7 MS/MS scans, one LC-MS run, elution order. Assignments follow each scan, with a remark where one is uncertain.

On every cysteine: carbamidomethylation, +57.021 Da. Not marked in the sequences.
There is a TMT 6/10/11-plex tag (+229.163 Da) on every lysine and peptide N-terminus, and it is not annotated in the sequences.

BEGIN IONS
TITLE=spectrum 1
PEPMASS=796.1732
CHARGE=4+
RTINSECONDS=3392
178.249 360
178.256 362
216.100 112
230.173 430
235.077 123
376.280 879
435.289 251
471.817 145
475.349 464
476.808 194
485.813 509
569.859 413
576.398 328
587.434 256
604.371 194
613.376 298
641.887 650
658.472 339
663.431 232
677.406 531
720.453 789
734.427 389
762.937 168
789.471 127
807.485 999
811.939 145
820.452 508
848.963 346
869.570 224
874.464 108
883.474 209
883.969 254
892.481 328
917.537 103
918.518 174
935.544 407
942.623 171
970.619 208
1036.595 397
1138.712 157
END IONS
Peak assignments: no assignments
Matches: no confident match

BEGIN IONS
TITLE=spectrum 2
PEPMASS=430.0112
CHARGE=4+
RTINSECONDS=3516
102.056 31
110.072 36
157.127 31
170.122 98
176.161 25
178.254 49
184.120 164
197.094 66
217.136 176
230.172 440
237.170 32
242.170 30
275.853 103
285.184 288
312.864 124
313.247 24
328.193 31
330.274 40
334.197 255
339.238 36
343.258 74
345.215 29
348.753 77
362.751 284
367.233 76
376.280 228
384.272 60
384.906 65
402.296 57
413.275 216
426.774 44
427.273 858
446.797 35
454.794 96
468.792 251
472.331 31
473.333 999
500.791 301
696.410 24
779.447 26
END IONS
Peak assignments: y2 = 473.333, b3(2+) = 427.273, tag ion = 230.172, b4(2+) = 500.791, b3(3+) = 285.184, b2(2+) = 362.751, b4(3+) = 334.197, y1 = 376.280, b1(2+) = 184.120, b1 = 367.233, imm H = 110.072, a1 = 339.238, y2(2+) = 237.170, imm E = 102.056, b2(3+) = 242.170
Matches:
* HKEM[+15.9949]PFPK 65%

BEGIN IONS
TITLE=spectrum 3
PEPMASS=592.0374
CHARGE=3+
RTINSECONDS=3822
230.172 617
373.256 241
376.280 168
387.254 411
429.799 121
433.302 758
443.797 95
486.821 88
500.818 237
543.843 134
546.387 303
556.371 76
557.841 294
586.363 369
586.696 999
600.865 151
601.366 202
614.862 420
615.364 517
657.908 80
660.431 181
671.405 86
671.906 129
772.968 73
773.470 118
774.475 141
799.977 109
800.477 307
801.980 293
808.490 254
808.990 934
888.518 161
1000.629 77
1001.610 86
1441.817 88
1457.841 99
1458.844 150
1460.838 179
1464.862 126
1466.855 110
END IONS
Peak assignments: y2 = 433.302, tag ion = 230.172, b7(2+)+i = 615.364, b7(2+) = 614.862, b3(2+) = 387.254, precursor-NH3(3+) = 586.363, y3 = 546.387, b6(2+) = 557.841, b5(2+) = 500.818, y4 = 660.431, y1 = 376.280, y6 = 888.518, y5 = 774.475, b8(2+)+i = 671.906, b4(2+) = 443.797, b8(2+) = 671.405, y7 = 1001.610, b5 = 1000.629
Matches:
* GKEINNNLGK 99%

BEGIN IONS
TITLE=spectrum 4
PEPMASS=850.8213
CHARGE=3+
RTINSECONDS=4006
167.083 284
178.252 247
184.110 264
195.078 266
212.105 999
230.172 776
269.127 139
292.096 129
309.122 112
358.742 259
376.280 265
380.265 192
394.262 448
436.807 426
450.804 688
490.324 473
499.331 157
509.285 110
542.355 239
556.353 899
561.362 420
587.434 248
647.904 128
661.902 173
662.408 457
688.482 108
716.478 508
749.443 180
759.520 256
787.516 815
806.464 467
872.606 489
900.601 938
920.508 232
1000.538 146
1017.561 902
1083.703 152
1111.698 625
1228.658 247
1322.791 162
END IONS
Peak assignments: internal-PN = 212.105, b4 = 900.601, y8 = 1017.561, b6(2+) = 556.353, b3 = 787.516, tag ion = 230.172, b4(2+) = 450.804, b6 = 1111.698, b2 = 716.478, a4 = 872.606, y2 = 490.324, y6 = 806.464, y4 = 662.408, b3(2+) = 394.262, y3 = 561.362, y1 = 376.280, internal-PN-CO = 184.110, b2(2+) = 358.742, a3 = 759.520, b1 = 587.434, y10 = 1228.658, y7 = 920.508, y5 = 749.443, b8(2+) = 661.902, b8 = 1322.791, b5(2+) = 499.331, a6 = 1083.703, y8-NH3 = 1000.538, internal-PNG = 269.127, y8(2+) = 509.285, a2 = 688.482
Matches:
* KEALPNPNPNPNGSTANK 99%

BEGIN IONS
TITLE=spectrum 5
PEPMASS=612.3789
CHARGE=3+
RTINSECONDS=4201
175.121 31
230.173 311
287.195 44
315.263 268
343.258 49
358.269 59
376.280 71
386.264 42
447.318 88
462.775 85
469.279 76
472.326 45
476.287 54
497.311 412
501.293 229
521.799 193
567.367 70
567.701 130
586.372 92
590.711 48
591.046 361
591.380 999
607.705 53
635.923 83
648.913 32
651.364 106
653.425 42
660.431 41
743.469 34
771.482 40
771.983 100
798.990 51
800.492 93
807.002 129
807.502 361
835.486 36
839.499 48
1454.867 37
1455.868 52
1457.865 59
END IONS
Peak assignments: precursor-CH4SO(3+) = 591.046, tag ion = 230.173, b3 = 501.293, y6-CH4SO = 800.492, y2 = 447.318, y1 = 376.280, a2 = 358.269, b1 = 287.195, b2 = 386.264, y4 = 660.431, y5-CH4SO = 743.469
Matches:
* GVDIKGM[+15.9949]NVAK 85%

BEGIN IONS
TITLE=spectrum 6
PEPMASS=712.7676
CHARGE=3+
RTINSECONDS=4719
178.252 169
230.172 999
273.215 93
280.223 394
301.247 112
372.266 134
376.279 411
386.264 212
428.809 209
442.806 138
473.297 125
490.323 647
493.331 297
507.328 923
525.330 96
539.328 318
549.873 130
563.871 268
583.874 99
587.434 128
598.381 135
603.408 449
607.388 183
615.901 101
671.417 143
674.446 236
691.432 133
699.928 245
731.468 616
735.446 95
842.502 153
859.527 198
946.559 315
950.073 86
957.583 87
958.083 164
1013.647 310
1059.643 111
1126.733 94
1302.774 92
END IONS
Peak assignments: tag ion = 230.172, y2 = 490.323, y5 = 731.468, y3 = 603.408, y1 = 376.279, b5(2+) = 539.328, y7 = 946.559, b5-CH4SO = 1013.647, y4 = 674.446, y6 = 859.527, y6-NH3 = 842.502, precursor-CH4SO(3+) = 691.432, b1 = 587.434, y2-NH3 = 473.297, y8 = 1059.643, b6-CH4SO = 1126.733
Matches:
* KM[+15.9949]TLELSQGALNK 99%

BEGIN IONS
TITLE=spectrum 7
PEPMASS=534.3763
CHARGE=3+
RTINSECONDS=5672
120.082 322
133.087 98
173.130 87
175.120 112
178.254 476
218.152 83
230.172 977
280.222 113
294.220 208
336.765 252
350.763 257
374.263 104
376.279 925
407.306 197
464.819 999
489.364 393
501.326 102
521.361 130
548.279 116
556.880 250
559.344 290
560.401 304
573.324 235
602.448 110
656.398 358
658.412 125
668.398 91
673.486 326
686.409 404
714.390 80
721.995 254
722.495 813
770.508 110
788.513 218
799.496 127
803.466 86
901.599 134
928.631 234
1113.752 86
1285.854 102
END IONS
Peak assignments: b4(2+) = 464.819, tag ion = 230.172, y1 = 376.279, y2 = 489.364, y4 = 673.486, y3 = 560.401, b2(2+) = 350.763, b6(2+) = 556.880, b4 = 928.631, y5 = 788.513, b1(2+) = 294.220, b3(2+) = 407.306, y6 = 901.599, b5(2+) = 521.361, y5-H2O = 770.508
Matches:
* KIIDIALK 99%

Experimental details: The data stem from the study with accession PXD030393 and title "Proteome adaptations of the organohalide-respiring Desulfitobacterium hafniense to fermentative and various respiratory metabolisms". The sample under study is from Desulfitobacterium hafniense DCB-2. Sample conditions: strain: DCB-2; material: cells; extract: OFF-Gel peptide fraction; fraction: 11. Protease for the digest: trypsin. Recorded with HCD fragmentation (instrument: Orbitrap Fusion Lumos).